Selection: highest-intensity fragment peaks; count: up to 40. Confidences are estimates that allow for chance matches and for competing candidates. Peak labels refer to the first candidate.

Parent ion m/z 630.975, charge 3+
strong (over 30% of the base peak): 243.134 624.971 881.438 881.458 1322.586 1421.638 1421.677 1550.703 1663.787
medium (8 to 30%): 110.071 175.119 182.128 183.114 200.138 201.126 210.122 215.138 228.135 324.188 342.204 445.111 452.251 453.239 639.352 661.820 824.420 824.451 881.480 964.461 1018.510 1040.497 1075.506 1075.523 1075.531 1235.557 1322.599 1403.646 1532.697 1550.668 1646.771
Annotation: 175.12: y1 +R; 639.35: y5; 824.42: y8 +GGA; 881.44: y9 +G; 1018.51: y10 +H; 1075.53: y11 +G; 1235.56: y12 +C(cam); 1322.59: y13 +S; 1421.68: y14 +V; 1550.70: y15 +E; 1663.79: y16 +L; 228.14: b2 +QV; 1403.65: y14-H2O; 1532.70: y15-H2O; 1646.77: y16-NH3; 210.12: b2-H2O; 324.19: b3-NH3; 452.25: b4-H2O; 453.24: b4-NH3; 200.14: a2; 624.97: precursor-H2O(3+); 215.14: internal-LT; 243.13: internal-LE; 342.20: internal-VLE; 110.07: H immonium
Suggested sequence: QVLEVSC(cam)GHGGGASYLTR
P(correct): 0.99
Elemental formula: C79H127N25O27S; Theoretical neutral mass: 1889.9054 Da; Share of listed intensity explained: 72%; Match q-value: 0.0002; Observed mass: 1889.903 Da; Residues whose order the peaks leave open: Q1-V2, G11-A13, S14-T17

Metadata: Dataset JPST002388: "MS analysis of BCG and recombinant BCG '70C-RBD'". Sauton medium cultures; culture filtrate and cell lysate separated by SDS-PAGE; 40 and 60 kDa bands excised, reduced, alkylated, in-gel trypsin digestion; nanoLC on TripleTOF 5600+ in data-dependent mode. Conditions of this sample: organism: Mycobacterium bovis BCG; medium: Sauton medium; extract: SDS-PAGE gel band, in-gel trypsin digest. Proteins were cut into peptides with trypsin. The mass spectrometer used for acquisition was TripleTOF 5600.